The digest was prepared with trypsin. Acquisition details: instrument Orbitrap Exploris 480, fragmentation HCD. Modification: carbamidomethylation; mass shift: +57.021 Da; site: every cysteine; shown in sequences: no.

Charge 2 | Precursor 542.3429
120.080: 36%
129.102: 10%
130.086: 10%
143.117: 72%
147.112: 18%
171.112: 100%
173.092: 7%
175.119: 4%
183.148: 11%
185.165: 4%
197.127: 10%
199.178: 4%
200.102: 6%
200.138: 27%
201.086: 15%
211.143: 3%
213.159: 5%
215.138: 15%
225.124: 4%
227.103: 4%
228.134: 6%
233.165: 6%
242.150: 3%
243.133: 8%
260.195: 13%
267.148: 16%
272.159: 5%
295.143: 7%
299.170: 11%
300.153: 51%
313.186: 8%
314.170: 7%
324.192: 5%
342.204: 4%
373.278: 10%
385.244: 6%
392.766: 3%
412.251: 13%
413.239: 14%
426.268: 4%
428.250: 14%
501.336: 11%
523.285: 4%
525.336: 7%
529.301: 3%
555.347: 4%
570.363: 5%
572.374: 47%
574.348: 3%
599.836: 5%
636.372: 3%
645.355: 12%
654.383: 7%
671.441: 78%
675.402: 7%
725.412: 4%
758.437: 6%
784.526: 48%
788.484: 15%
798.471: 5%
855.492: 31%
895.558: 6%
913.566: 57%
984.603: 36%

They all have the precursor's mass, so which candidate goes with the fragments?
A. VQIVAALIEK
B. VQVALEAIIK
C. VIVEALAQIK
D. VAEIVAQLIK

The answer is D. Matches (b and y ions) = 3 for A, 5 for B, 5 for C and 13 for D.

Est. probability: 0.99
Assigned peaks: 171.11: b2 | 671.44: y6 | 143.12: a2 | 913.57: y8 | 300.15: b3 | 784.53: y7 | 572.37: y5 | 984.60: y9 | 147.11: y1 | 215.14: internal-EI-CO | 201.09: internal-AE | 413.24: b4 | 412.25: internal-IVAQ | 260.20: y2 | 501.34: y4 | 299.17: internal-VAQ | 373.28: y3 | 129.10: y1-H2O | 130.09: y1-NH3 | 243.13: internal-EI | 313.19: internal-AQL | 173.09: internal-AE-CO | 314.17: internal-AEI | 385.24: a4 | 200.10: internal-AQ | 895.56: y8-H2O | 213.16: internal-IV | 272.16: a3 | 185.17: internal-IV-CO | 426.27: internal-AQLI | 555.35: y5-NH3 | 225.12: internal-EI-H2O | 392.77: y7 2+ | 242.15: internal-QL